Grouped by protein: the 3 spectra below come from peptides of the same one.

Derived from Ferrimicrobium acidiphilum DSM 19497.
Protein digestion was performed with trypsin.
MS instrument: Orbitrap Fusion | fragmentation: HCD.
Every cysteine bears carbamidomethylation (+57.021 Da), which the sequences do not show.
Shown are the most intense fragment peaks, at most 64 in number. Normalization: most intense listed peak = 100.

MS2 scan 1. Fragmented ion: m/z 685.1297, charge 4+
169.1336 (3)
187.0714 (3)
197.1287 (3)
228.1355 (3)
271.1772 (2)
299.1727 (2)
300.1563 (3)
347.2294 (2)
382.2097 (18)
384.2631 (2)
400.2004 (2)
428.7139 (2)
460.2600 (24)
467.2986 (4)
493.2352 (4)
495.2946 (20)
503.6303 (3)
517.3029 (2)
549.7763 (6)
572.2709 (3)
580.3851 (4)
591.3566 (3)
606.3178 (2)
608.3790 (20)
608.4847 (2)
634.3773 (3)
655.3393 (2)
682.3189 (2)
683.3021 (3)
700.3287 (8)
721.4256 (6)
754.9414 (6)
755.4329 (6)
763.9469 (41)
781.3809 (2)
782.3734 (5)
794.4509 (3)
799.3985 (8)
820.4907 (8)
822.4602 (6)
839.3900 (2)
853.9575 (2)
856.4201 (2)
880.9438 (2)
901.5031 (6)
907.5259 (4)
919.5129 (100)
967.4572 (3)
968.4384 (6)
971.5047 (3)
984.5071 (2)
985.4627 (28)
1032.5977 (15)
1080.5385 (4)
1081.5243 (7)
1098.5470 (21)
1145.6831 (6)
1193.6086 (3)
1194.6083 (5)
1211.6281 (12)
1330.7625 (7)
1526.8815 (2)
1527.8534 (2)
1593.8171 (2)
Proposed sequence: INSEGAQVGELLPVGQILPTSTSVSLK (high)
Assigned peaks:
919.5129: y9
763.9469: y15^2
985.4627: b10
460.2600: y9^2
1098.5470: b11
608.3790: internal-PVGQIL
495.2946: internal-PVGQI
382.2097: internal-PVGQ
1032.5977: y10
1211.6281: b12
820.4907: y16^2
700.3287: b7
799.3985: b8
1081.5243: b11-NH3
1330.7625: y13
822.4602: y8
901.5031: y9-H2O
754.9414: y15-H2O^2
755.4329: y15-NH3^2
968.4384: b10-NH3
1145.6831: y11
782.3734: b8-NH3
1194.6083: b12-NH3
1080.5385: b11-H2O
572.2709: b6
197.1287: internal-PV
228.1355: b2
169.1336: internal-PV-CO
683.3021: b7-NH3
187.0714: internal-EG
634.3773: y6
300.1563: internal-GEL
967.4572: b10-H2O
299.1727: internal-AQV
856.4201: b9
1526.8815: y15
781.3809: b8-H2O
347.2294: y3
682.3189: b7-H2O
839.3900: b9-NH3

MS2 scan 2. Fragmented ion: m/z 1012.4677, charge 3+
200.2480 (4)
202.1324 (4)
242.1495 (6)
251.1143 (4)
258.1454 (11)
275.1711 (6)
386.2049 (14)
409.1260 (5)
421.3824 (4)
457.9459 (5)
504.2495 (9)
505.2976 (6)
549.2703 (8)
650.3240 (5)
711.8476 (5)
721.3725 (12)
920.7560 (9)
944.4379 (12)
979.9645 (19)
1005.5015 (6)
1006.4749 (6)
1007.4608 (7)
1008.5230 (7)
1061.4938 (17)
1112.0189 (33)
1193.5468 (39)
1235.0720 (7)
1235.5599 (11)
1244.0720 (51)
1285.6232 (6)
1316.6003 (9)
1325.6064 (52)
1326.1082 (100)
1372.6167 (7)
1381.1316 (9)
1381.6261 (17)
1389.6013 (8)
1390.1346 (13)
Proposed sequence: SGLQYTYTYATNYSHNYTSVSEGLTSK (high)
Assigned peaks:
1326.1082: y23^2 M+1
1325.6064: y23^2
1244.0720: y22^2
1193.5468: y21^2
1112.0189: y20^2
979.9645: y18^2
1381.6261: y24-NH3^2 M+1
1061.4938: y19^2
386.2049: b4
944.4379: y17^2
721.3725: y7
1235.5599: y22-NH3^2
258.1454: b3
1381.1316: y24-NH3^2
1316.6003: y23-H2O^2
549.2703: b5
1008.5230: y10
1235.0720: y22-H2O^2
1006.4749: precursor-H2O^3
242.1495: internal-LQ
1285.6232: y12
505.2976: y5
650.3240: b6
711.8476: y13^2

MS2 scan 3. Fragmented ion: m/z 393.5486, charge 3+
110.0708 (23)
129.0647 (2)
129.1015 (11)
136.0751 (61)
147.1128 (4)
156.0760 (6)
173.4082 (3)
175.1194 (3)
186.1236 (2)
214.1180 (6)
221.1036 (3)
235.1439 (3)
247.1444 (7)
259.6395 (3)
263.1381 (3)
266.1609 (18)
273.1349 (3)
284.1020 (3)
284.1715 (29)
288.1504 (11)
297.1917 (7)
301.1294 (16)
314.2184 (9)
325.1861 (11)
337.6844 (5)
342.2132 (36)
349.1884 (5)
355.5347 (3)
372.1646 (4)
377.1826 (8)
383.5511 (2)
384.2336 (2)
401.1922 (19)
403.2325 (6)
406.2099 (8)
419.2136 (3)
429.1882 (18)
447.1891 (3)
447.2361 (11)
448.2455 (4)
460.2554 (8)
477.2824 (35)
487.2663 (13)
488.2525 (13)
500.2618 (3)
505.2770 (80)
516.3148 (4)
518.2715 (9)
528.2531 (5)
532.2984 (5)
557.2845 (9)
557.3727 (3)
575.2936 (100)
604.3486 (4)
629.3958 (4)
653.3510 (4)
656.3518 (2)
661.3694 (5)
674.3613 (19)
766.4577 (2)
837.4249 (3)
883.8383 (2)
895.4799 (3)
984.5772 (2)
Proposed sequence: KGGVYVGAYHK (high)
Assigned peaks:
575.2936: y5
505.2770: b5
136.0751: Imm-Y
342.2132: b4
477.2824: a5
284.1715: y2
110.0708: Imm-H
674.3613: y6
429.1882: internal-GAYH
266.1609: y2-H2O
301.1294: internal-YH
488.2525: b5-NH3
487.2663: b5-H2O
288.1504: y5^2
325.1861: b4-NH3
129.1015: y1-H2O
447.2361: y3
518.2715: y4
314.2184: a4
377.1826: internal-GGVY
214.1180: internal-GGV
661.3694: b7
337.6844: y6^2
147.1128: y1
604.3486: b6
372.1646: internal-AYH
837.4249: y7
235.1439: internal-VY-CO
419.2136: y7^2
500.2618: y4-H2O
273.1349: internal-YH-CO
263.1381: internal-VY
259.6395: y4^2
186.1236: b2
129.0647: internal-GA
Apparently also in the isolation window: LPAEHLLVER (3+, m/z 392.90): y1 175.1194, y3 403.2325, y4 516.3148, y5 629.3958, y6 766.4577

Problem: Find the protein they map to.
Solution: Leucine-specific-binding protein (livK, A0A0D8FQH3).

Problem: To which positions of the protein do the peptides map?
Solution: KGGVYVGAYHK (76-86), SGLQYTYTYATNYSHNYTSVSEGLTSK (289-315), INSEGAQVGELLPVGQILPTSTSVSLK (378-404).

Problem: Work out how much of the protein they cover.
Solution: The sequence coverage is 65 of 421 residues, equal to 15%.